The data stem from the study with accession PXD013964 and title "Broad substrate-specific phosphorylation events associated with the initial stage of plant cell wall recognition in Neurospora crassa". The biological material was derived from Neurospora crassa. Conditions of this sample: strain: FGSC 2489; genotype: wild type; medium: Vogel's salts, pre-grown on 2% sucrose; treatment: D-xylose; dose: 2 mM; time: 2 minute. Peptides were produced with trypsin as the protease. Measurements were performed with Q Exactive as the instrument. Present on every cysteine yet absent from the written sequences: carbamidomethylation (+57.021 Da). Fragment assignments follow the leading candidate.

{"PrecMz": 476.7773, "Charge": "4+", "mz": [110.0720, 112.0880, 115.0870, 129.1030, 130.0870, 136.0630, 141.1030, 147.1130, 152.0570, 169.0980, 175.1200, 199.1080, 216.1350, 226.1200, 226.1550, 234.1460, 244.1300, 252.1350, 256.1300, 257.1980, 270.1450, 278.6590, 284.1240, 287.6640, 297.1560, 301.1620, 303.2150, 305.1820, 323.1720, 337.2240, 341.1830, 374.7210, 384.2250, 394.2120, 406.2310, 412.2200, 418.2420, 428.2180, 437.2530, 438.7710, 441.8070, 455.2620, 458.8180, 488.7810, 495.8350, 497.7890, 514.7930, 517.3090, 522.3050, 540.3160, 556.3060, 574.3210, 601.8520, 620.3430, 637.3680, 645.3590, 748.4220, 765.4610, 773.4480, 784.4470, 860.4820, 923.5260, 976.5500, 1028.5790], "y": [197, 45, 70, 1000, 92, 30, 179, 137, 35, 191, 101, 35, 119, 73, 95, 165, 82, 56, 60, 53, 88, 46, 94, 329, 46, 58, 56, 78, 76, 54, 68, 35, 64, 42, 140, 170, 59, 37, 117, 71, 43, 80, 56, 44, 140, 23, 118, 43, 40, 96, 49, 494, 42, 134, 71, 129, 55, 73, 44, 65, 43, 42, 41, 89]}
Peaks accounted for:
147.1130  y1 +K
234.1460  y2 +S
305.1820  y3 +A
406.2310  y4 +T
574.3210  y6 +PA
287.6640  y6^2+
645.3590  y7 +A
773.4480  y8 +K
860.4820  y9 +S
1028.5790  y11 +PA
514.7930  y11^2+
784.4470  y16^2+
337.2240  b3 +PPK[Methyl]
620.3430  b6 +PAD
374.7210  b7^2+ +K
438.7710  b8^2+ +K
129.1030  y1-H2O
130.0870  y1-NH3
216.1350  y2-H2O
556.3060  y6-H2O
278.6590  y6-H2O^2+
226.1200  internal ATA-H2O
244.1300  internal ATA
252.1350  internal PAT-H2O
256.1300  internal PAS
270.1450  internal PAT
284.1240  internal PAD
341.1830  internal APAT
384.2250  internal KPAS
412.2200  internal PADK
428.2180  internal PATAS
455.2620  internal PASKA
540.3160  internal PADKK
637.3680  internal PADKKP
Peptide: PPK[Methyl]PADKKPASKAPATASK
Estimated confidence: 85%
Alternative assignments: n/a
Formula: C85H146N24O25
Calculated monoisotopic mass: 1903.0891 Da
Bonds covered: 12 of 18
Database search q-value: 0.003
Source protein: Histone H2B (hh2b, P37210)
Taxon: Neurospora crassa
Measured neutral mass: 1903.080 Da
Order not fixed by the main ion series: P1-K3, P4-D6, P9-A10, P14-A15